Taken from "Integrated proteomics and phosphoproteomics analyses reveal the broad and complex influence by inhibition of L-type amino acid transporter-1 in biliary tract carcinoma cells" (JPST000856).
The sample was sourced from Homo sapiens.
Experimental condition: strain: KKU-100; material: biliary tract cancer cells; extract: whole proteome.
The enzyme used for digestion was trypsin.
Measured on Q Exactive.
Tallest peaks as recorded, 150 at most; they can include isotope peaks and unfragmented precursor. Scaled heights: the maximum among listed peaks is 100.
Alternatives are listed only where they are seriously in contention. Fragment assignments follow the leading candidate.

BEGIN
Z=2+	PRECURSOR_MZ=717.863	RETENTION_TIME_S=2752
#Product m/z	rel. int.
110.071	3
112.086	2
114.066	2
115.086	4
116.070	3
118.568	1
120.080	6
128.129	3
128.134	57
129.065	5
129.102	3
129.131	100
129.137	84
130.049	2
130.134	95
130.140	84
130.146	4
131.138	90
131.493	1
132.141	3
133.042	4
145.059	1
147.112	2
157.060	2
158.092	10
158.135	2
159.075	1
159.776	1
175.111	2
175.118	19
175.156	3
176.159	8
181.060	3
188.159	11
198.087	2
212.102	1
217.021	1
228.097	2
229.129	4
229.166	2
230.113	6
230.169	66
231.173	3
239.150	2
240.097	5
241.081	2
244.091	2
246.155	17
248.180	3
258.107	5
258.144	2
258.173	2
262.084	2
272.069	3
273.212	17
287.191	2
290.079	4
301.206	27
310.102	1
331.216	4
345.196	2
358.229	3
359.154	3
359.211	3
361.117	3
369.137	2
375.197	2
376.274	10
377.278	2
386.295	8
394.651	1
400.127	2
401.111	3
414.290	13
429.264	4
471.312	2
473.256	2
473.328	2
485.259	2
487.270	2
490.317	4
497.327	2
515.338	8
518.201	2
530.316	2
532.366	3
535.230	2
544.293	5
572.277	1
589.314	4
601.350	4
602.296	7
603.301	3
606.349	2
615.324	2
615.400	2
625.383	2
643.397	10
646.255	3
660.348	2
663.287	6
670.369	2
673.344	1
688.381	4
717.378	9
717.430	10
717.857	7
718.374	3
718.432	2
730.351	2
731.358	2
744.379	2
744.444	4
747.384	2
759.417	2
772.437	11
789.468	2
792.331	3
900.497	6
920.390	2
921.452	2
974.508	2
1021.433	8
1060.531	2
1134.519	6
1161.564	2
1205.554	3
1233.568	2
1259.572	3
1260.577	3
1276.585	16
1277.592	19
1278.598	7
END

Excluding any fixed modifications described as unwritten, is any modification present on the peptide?
Yes, it has a TMT 6/10/11-plex tag on the N-terminus and carbamidomethylation on C7.

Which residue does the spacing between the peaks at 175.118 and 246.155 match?
The spacing of 71.037 matches alanine (A), whose residue mass is 71.037.

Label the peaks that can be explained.
imm R-NH3 = 112.086, reporter = 128.129, reporter = 128.134, reporter = 129.131, reporter = 129.137, reporter = 130.134, reporter = 130.140, reporter = 130.146, reporter = 131.138, reporter 13C = 132.141, imm C(cam) = 133.042, y1-NH3 = 158.092, y1 = 175.118, y2-NH3 = 229.129, cleaved tag = 230.169, cleaved tag 13C = 231.173, y2 = 246.155, a1 = 273.212, b1 = 301.206, TQE internal = 359.154, C[+57.0215]EA internal = 361.117, y3 = 375.197, a2 = 386.295, b2 = 414.290, b3-H2O = 497.327, b3 = 515.338, y4-NH3 = 518.201, y4 = 535.230, a4 = 615.400, b4-H2O = 625.383, b4 = 643.397, y5-NH3 = 646.255, y5 = 663.287, a5 = 744.444, b5 = 772.437, y6 = 792.331, b6 = 900.497, y7 = 920.390, y8 = 1021.433, b7 = 1060.531, y9 = 1134.519

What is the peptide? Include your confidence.
[+229.1629]-AITQEQC[+57.0215]EAR
P(correct): 0.99
Other possibilities: none in contention